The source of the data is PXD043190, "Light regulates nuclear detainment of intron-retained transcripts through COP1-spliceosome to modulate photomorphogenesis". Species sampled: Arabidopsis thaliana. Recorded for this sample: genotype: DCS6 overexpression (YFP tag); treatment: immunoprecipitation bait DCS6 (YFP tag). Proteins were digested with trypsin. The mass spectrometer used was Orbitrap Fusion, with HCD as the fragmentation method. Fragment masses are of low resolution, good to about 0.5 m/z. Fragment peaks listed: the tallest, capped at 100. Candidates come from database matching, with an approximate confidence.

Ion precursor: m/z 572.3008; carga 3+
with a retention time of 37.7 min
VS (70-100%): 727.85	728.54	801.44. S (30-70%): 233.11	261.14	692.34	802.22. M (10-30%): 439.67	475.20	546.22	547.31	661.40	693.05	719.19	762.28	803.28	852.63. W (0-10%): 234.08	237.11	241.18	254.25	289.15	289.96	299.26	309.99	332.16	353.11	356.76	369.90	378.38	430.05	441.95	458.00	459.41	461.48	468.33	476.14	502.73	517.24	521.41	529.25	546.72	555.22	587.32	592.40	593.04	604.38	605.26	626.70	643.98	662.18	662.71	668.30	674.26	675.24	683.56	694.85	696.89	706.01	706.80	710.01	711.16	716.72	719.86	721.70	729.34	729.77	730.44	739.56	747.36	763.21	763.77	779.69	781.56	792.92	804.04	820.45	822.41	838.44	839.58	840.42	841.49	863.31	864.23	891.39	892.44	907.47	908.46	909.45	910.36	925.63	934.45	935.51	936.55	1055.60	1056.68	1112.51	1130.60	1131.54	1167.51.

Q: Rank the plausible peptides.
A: IFAPRPVATTDAGENR - 0.99

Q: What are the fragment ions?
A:
| m/z | ion |
|---|---|
| 727.85 | y14²⁺ |
| 801.44 | y15²⁺ |
| 692.34 | y13²⁺ |
| 233.11 | a2 |
| 261.14 | b2 |
| 546.22 | y5 |
| 661.40 | y6 |
| 475.20 | y4 |
| 762.28 | y7 |
| 852.63 | b8 |
| 719.19 | y14-H2O²⁺ or y14-NH3²⁺ |
| 289.15 | y2 |
| 1130.60 | y11 |
| 332.16 | b3 |
| 1131.54 | y11 M+1 |
| 763.21 | y7 M+1 |
| 863.31 | y8 |
| 476.14 | y4 M+1 |
| 517.24 | y10²⁺ |
| 934.45 | y9 |

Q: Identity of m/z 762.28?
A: What appears at m/z 762.28 is y7, namely the last 7 residues (TDAGENR), charge 1+.